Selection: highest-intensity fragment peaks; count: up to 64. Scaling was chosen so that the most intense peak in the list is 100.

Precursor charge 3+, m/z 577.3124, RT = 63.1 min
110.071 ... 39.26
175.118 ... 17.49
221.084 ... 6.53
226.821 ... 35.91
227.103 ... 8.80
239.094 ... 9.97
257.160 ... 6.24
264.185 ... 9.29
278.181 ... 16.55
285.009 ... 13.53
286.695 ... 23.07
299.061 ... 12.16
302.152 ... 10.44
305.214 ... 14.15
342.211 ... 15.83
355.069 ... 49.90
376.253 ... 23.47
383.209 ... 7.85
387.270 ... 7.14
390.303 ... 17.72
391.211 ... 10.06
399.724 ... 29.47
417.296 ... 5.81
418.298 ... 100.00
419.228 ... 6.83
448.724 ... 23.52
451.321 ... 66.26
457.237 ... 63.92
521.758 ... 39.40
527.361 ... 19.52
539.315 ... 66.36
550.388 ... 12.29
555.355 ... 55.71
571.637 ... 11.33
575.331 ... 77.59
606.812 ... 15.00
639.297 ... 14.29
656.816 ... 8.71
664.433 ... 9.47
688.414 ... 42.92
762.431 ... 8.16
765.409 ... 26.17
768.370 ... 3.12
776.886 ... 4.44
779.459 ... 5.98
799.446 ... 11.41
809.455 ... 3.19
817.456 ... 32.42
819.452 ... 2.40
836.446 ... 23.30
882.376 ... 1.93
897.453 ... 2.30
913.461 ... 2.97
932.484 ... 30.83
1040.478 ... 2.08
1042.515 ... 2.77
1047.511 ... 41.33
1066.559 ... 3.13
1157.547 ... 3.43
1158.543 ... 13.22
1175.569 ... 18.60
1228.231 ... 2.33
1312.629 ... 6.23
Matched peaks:
y(1)	175.12
y(3)	387.27
y(5)	575.33
y(6)	688.41
y(7)	817.46
y(8)	932.48
y(9)	1047.51
y(10)	1175.57
y(11)	1312.63
y(11)++	656.82
b(1)	418.30
b(2)	555.36
b(2)++	278.18
b(3)++	342.21
b(4)++	399.72
b(5)	913.46
b(5)++	457.24
b(6)	1042.52
b(6)++	521.76
b(8)++	606.81
y(2)-NH3	257.16
y(7)-H2O	799.45
y(10)-NH3	1158.54
b(4)-NH3++	391.21
b(5)-NH3++	448.72
a(1)	390.30
a(2)	527.36
parent-NH3+++	571.64
IGM internal	302.15
imm(H)	110.07
tag ion	305.21
Sequences that fit: {"[TMTpro]-LHQDDEIGMLVR": "confident"}
Modified residues: a TMTpro tag on the N-terminus
Formula: C68[13C]7H125N19[15N]2O23S
Calculated monoisotopic mass: 1728.9153 Da
Explained intensity: 63%
Cleavages seen: 10 of 11

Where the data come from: The peptides result from digestion with trypsin. Data acquired on Orbitrap Fusion Lumos.